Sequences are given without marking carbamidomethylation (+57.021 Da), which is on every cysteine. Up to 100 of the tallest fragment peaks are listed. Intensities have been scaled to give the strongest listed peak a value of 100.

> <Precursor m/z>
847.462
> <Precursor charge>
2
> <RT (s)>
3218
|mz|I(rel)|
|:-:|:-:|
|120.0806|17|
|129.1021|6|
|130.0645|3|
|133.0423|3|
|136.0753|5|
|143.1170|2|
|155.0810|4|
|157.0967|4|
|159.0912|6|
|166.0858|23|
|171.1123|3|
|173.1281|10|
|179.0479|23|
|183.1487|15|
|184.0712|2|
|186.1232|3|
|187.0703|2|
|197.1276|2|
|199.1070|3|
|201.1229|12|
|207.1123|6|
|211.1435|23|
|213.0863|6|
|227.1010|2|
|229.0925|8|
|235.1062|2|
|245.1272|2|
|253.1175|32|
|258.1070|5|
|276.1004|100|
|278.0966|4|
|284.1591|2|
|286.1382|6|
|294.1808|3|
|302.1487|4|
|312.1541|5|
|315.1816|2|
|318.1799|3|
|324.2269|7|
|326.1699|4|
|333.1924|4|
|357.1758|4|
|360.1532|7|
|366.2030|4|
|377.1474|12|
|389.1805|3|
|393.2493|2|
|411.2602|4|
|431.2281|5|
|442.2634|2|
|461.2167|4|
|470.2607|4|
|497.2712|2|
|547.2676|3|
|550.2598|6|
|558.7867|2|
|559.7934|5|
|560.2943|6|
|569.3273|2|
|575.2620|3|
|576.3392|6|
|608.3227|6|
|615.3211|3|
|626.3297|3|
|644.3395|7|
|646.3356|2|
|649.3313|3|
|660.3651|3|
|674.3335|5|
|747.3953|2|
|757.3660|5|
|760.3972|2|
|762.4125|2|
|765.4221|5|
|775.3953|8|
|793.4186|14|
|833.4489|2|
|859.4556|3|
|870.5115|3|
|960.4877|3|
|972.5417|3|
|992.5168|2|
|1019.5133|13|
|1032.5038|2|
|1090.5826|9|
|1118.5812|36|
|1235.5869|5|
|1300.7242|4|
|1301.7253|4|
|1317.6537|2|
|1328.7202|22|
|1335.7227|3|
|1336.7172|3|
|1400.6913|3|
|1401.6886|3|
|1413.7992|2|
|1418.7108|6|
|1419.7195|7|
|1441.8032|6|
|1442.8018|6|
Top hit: VGEALVSHPEVPLISF, probability 99%
Share of listed intensity explained: 40%; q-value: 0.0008; Neutral mass: 1692.909 Da; Residues whose order the peaks leave open: V1-G2, S7-H8, P9-E10
Ions assigned: b11 1118.5812 | y2 253.1175 | y1 166.0858 | b13 1328.7202 | Imm-F 120.0806 | b8 793.4186 | b10 1019.5133 | a11 1090.5826 | internal PLI 324.2269 | b14+i 1442.8018 | b12^2 608.3227 | b14 1441.8032 | a2 129.1021 | b3 286.1382 | y5 576.3392 | b11^2+i 560.2943 | b11^2 559.7934 | a8 765.4221 | internal GEA 258.1070 | b5 470.2607 | a13+i 1301.7253 | b4 357.1758 | a13 1300.7242 | internal PEV 326.1699 | b2 157.0967 | y3 366.2030 | internal PLIS 411.2602 | y12-18^2 660.3651 | a5 442.2634 | y2-18 235.1062 | b6 569.3273 | a14 1413.7992

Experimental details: Sample details: material: liver. Enzyme used for proteolysis: trypsin. Fragmentation type: HCD.